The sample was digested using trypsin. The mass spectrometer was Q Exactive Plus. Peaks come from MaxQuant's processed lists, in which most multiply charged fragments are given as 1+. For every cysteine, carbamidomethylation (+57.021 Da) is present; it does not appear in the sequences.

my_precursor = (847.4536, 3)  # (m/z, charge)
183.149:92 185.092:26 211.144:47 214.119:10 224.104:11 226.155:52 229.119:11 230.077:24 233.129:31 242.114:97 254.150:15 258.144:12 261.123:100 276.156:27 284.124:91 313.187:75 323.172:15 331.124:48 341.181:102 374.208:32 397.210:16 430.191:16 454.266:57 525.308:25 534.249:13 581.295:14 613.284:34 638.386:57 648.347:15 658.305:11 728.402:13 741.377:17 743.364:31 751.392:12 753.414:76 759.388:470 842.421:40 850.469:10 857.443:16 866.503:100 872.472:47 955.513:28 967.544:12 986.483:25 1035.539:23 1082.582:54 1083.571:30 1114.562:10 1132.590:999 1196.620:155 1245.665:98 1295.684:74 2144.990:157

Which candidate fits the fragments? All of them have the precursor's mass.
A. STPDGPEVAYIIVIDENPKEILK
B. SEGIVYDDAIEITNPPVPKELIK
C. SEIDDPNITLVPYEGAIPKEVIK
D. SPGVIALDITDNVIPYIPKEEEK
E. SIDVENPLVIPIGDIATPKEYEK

The answer is D, SPGVIALDITDNVIPYIPKEEEK.

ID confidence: 98%
Ion assignments:
183.149 → internal IP-CO
185.092 → b2
211.144 → internal IP
214.119 → a3
224.104 → b3-H2O
226.155 → internal PK
229.119 → internal LD
230.077 → internal DN
233.129 → internal PY-CO
242.114 → b3
254.150 → internal PGV
258.144 → y2-H2O
261.123 → internal PY
276.156 → y2
313.187 → a4
323.172 → b4-H2O
331.124 → internal TDN
341.181 → b4
374.208 → internal IPY
430.191 → internal TDNV
454.266 → b5
525.308 → b6
613.284 → internal PKEEE
638.386 → b7
728.402 → internal PYIPKE
741.377 → y6-H2O
753.414 → b8
759.388 → y6
866.503 → b9
872.472 → y7
967.544 → b10
1035.539 → y8
1082.582 → b11
1132.590 → y9
1196.620 → b12
1245.665 → y10
1295.684 → b13